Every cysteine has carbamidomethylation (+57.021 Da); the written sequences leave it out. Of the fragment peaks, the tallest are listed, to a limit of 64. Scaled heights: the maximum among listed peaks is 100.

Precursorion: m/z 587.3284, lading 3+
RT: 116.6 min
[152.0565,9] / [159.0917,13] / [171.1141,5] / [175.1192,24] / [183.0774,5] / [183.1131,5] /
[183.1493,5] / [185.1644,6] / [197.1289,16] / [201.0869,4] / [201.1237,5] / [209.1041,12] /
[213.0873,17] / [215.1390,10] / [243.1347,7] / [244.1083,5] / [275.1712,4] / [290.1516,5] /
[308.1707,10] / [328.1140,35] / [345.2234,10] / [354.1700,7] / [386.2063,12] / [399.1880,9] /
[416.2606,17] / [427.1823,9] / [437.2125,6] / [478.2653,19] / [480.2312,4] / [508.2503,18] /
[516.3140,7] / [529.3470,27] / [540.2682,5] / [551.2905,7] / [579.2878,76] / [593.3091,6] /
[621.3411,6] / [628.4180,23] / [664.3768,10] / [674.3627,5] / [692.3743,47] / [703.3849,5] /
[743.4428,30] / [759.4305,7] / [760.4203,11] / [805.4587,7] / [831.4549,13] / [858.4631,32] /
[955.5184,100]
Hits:
- HAVEAALLPDDVLAAVR [near certain, 99%]
Elemental formula: C78H130N22O24; Calculated mass: 1758.9628 Da; Error: +0.3 ppm; Bonds covered: 14 of 16; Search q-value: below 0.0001; Protein's organism: Cupriavidus metallidurans; Observed mass: 1758.963 Da; Order not shown by the fragments: H1-A2, A15-V16
Matched peaks: 171.1141 -> internal-AV, 175.1192 -> y1, 183.0774 -> internal-EA-H2O, 201.0869 -> internal-EA, 209.1041 -> b2, 213.0873 -> internal-PD, 290.1516 -> b6^2, 308.1707 -> b3, 328.1140 -> internal-PDD, 345.2234 -> y3, 416.2606 -> y4, 427.1823 -> internal-PDDV, 437.2125 -> b4, 478.2653 -> y9^2, 508.2503 -> b5, 529.3470 -> y5, 540.2682 -> internal-PDDVL, 551.2905 -> a6, 579.2878 -> b6, 628.4180 -> y6, 664.3768 -> a7, 674.3627 -> b7-H2O, 692.3743 -> b7, 743.4428 -> y7, 805.4587 -> b8, 858.4631 -> y8, 955.5184 -> y9

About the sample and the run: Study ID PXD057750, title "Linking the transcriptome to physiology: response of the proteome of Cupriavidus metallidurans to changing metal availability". The origin of the sample is Cupriavidus metallidurans CH34. Digestion was done with trypsin. Instrument = Orbitrap Exploris 480; fragmentation = HCD.